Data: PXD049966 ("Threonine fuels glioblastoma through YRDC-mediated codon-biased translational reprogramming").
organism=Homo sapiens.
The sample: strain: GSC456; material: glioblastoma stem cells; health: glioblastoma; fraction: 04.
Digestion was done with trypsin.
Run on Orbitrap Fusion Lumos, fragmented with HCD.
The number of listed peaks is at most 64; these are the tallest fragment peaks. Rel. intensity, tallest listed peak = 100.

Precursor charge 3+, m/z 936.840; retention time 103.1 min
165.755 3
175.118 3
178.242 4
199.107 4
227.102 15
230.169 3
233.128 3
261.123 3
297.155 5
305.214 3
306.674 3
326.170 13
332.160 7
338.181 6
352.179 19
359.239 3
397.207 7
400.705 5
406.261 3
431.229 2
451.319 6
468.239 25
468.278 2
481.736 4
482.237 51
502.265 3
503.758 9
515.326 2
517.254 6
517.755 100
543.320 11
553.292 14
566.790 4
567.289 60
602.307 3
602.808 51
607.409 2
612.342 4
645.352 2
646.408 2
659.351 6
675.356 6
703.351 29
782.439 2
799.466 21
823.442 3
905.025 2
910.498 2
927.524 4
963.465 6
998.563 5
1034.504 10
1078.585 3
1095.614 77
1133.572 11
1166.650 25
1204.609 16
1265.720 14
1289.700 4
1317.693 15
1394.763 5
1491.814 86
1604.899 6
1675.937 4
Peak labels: {"y1": 175.118, "internal PE-CO": 199.107, "internal PE": 227.102, "internal PY-CO": 233.128, "internal PY": 261.123, "internal PAQ": 297.155, "tag ion": 305.214, "internal PEV": 326.170, "internal PYA": 332.160, "b3^2": 352.179, "y3": 359.239, "internal PEVA": 397.207, "b4^2": 400.705, "b1": 406.261, "internal PYAV": 431.229, "b5^2": 482.237, "internal PYAVA": 502.265, "a2": 515.326, "b6^2": 517.755, "b2": 543.320, "b7^2": 567.289, "b8^2": 602.808, "b9^2": 659.351, "a3": 675.356, "b3": 703.351, "y7-NH3": 782.439, "y7": 799.466, "y8-NH3": 910.498, "y8": 927.524, "b5": 963.465, "y9": 998.563, "b6": 1034.504, "y10-NH3": 1078.585, "y10": 1095.614, "b7": 1133.572, "y11": 1166.650, "b8": 1204.609, "y12": 1265.720, "a9": 1289.700, "b9": 1317.693, "y13": 1394.763, "y14": 1491.814, "y15": 1604.899, "y16": 1675.937}
Match: [TMTpro]-THC[Carbamidomethyl]PYAVALPEVAPAQPLTEALR [confident]
Modified residues: a TMTpro tag on the N-terminus and carbamidomethylation on C3 | Matched intensity: 87% | Bonds covered: 18 of 22 | From protein: Integrator complex assembly factor BRAT1 (BRAT1, Q6PJG6) | Residues: 671-693 | Residues the ladder does not order: P17-E20, A21-L22